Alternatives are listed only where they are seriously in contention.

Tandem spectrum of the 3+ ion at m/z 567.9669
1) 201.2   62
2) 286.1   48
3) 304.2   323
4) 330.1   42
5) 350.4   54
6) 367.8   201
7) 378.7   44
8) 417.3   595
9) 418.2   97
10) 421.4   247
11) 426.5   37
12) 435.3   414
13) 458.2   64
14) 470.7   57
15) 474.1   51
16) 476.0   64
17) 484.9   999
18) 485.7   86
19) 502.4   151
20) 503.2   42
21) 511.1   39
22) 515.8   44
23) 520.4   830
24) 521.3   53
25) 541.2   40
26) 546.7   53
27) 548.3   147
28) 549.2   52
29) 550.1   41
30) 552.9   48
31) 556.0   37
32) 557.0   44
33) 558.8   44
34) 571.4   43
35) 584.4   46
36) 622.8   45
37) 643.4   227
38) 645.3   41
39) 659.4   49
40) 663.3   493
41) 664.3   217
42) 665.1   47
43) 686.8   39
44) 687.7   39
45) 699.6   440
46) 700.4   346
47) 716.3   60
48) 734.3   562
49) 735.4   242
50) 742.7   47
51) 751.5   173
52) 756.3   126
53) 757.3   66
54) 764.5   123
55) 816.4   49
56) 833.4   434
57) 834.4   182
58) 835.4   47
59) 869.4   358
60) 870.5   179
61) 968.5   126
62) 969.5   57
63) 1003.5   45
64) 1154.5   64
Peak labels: 304.2 y_2, 417.3 y_3, 548.3 y_4, 663.3 y_5, 734.3 y_6, 367.8 y_6^2, 833.4 y_7, 1003.5 y_9, 502.4 y_9^2, 622.8 y_11^2, 686.8 y_12^2, 751.5 y_13^2, 201.2 b_2, 330.1 b_3, 458.2 b_4, 571.4 b_5, 756.3 b_7, 378.7 b_7^2, 869.4 b_8, 435.3 b_8^2, 968.5 b_9, 484.9 b_9^2, 520.4 b_10^2, 1154.5 b_11, 643.4 b_12^2, 699.6 b_13^2, 764.5 b_14^2, 645.3 y_5-H2O, 716.3 y_6-H2O, 418.2 y_3 13C, 549.2 y_4 13C, 664.3 y_5 13C, 735.4 y_6 13C, 757.3 b_7 13C, 834.4 y_7 13C, 870.5 b_8 13C, 969.5 b_9 13C
First choice: SLEQIQGIVADMLER (prob. 0.99)
Modified residues: none; Chemical formula: C72H124N20O25S; Theoretical neutral mass: 1700.8767 Da; Precursor mass error: +1.3 ppm; Explained intensity: 82%; Backbone bonds with an ion: 13 of 14; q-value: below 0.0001; Protein's organism: Eubacterium limosum

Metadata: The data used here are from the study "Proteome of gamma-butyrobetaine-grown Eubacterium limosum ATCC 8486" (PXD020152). Origin (species): Eubacterium limosum. Conditions of this sample: strain: ATCC 8486; genome: CP019962.1; material: cells; treatment: gamma-butyrobetaine as growth substrate; dose: 50 mM; medium: defined anaerobic low salt medium. Peptides were generated by digestion with trypsin. Recorded on Orbitrap Fusion. Low-resolution MS/MS; allow 0.5 m/z on fragment masses.